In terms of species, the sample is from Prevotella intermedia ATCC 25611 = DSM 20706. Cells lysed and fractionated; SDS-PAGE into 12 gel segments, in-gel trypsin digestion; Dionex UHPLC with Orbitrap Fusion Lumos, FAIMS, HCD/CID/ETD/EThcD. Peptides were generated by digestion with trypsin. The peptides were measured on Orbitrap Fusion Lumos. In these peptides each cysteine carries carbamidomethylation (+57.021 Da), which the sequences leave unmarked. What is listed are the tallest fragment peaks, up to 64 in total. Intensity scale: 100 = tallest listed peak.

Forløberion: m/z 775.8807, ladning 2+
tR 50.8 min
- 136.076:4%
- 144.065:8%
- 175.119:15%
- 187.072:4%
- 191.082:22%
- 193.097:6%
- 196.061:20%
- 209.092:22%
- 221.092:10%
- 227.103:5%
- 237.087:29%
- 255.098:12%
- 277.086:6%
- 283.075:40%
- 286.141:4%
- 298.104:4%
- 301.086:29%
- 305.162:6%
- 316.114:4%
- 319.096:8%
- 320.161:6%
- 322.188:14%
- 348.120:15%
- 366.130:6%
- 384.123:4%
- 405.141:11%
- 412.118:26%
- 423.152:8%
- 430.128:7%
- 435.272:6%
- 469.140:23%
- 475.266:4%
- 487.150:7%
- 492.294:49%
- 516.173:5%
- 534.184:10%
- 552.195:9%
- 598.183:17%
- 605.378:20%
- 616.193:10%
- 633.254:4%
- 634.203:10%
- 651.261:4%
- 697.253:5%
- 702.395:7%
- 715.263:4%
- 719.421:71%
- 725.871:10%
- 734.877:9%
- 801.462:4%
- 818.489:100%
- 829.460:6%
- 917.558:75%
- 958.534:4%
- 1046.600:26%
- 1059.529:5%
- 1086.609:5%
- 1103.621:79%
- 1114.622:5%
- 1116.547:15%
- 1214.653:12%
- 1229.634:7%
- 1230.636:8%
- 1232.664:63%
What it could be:
1. (+42.01)-EM(+15.99)EGEVVNIGLFR: likely, 80%
Observed mass: 1549.747 Da
Assigned peaks:
144.065  a1
175.119  y1
187.072  internal EG
255.098  b2-CH4SO
277.086  internal M(+15.99)E
286.141  internal GEV
298.104  internal EGE-H2O
301.086  b2-H2O
305.162  y2-NH3
316.114  internal EGE
319.096  b2
322.188  y2
430.128  b3-H2O
435.272  y3
475.266  y4-NH3
487.150  b4-H2O
492.294  y4
605.378  y5
616.193  b5-H2O
634.203  b5
702.395  y6-NH3
715.263  b6-H2O
719.421  y6
801.462  y7-NH3
818.489  y7
917.558  y8
1046.600  y9
1103.621  y10
1214.653  y11-H2O
1232.664  y11